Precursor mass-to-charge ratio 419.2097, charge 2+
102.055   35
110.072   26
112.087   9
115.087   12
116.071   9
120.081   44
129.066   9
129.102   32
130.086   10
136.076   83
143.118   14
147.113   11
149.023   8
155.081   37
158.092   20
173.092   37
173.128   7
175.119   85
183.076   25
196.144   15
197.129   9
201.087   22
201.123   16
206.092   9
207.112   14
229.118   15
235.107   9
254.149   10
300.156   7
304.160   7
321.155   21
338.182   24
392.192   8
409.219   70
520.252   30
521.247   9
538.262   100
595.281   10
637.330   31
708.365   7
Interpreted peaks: 175.119 y1; 338.182 y2; 409.219 y3; 538.262 y4; 637.330 y5; 708.365 y6; 201.087 b2; 300.156 b3; 158.092 y1-17; 321.155 y2-17; 392.192 y3-17; 520.252 y4-18; 183.076 b2-18; 102.055 a1; 173.092 a2; 201.123 int. VE-28; 207.112 int. AY-28; 229.118 int. VE; 235.107 int. AY; 112.087 imm(R-17); 136.076 imm(Y)
Leading candidate: EAVEAYR [99%]
Modified residues: none
Error: +2.4 ppm
Explained intensity: 70%
Cleavages seen: 6 of 6

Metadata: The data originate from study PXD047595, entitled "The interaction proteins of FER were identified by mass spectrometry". The sample was taken from Arabidopsis thaliana. Peptides were produced with trypsin as the protease. For these measurements the instrument was Q Exactive Plus and fragmentation was done by HCD.